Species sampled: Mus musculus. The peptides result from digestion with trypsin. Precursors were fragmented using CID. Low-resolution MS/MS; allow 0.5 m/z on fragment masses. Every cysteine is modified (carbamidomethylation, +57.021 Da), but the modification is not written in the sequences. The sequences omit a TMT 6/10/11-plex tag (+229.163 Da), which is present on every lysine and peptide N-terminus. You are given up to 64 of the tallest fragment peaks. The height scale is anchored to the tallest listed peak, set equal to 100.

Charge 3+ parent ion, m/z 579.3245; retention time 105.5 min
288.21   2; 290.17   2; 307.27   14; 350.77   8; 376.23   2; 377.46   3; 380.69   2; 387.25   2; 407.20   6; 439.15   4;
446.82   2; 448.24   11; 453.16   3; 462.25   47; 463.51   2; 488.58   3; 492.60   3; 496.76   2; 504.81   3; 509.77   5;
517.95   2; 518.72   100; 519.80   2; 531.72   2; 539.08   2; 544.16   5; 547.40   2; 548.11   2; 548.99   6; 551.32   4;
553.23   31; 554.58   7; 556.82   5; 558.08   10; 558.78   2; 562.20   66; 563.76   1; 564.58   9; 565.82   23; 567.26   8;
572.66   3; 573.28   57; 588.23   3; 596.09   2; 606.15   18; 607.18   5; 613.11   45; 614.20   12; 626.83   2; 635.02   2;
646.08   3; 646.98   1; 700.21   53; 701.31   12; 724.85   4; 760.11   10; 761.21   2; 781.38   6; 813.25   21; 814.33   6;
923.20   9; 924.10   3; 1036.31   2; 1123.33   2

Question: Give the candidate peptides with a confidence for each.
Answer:
1. FAGTPGYLSPEVLR (firm)

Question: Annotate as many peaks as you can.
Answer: y5²⁺ 307.27; y6²⁺ 350.77; y7²⁺ 407.20; b2 448.24; b7-H2O²⁺ 453.16; b7²⁺ 462.25; y8²⁺ 488.58; b8-H2O²⁺ 509.77; b8²⁺ 518.72; b9-H2O²⁺ 553.23; b9²⁺ 562.20; y10²⁺ 565.82; prec-H2O³⁺ 573.28; b4 606.15; y5 613.11; y5+i 614.20; y6 700.21; y6+i 701.31; b12²⁺ 724.85; b6 760.11; b6+i 761.21; b13²⁺ 781.38; y7 813.25; y7+i 814.33; b7 923.20; b7+i 924.10; b8 1036.31; b9 1123.33

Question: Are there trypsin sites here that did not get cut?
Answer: None.

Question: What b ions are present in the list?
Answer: b2, b4, b6, b7, b8, b9, b12 and b13.

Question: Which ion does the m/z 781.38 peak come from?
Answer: The ion b13²⁺ gives the peak at m/z 781.38; it corresponds to the first 13 residues (FAGTPGYLSPEVL), charge 2+.